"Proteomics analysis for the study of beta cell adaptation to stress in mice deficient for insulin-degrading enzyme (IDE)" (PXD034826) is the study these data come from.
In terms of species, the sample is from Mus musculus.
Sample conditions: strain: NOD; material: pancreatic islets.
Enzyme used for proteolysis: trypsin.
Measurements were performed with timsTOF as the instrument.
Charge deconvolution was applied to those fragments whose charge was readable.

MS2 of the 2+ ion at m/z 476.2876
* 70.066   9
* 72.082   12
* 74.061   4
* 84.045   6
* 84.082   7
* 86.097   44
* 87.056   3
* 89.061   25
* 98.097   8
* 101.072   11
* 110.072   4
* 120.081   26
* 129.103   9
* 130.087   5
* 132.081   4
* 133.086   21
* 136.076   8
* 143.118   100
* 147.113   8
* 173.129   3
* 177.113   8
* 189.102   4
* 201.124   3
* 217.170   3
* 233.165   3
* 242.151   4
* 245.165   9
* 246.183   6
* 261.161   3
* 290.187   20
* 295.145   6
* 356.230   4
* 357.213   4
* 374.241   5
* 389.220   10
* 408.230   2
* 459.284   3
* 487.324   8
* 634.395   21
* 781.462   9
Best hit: (cam)-LFFLQVK
Estimated confidence: fairly high
Modifications: carbamidomethylation on the N-terminus
Molecular formula: C48H74N10O10
Precursor mass error: +1.8 ppm
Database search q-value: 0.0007
Observed mass: 950.561 Da
Annotation: Imm-V at 72.082 | Imm-Q-NH3 at 84.045 | Imm-K-NH3 at 84.082 | Imm-L/I at 86.097 | Imm-Q at 101.072 | Imm-F at 120.081 | y(1)-H2O at 129.103 | y(1)-NH3 at 130.087 | a(1) at 143.118 | y(1) at 147.113 | FL-CO internal at 233.165 | LQ internal at 242.151 | y(2) at 246.183 | FL internal at 261.161 | a(2) at 290.187 | FF internal at 295.145 | y(3)-H2O at 356.230 | y(3)-NH3 at 357.213 | y(3) at 374.241 | FLQ internal at 389.220 | FFL internal at 408.230 | y(4) at 487.324 | y(5) at 634.395 | y(6) at 781.462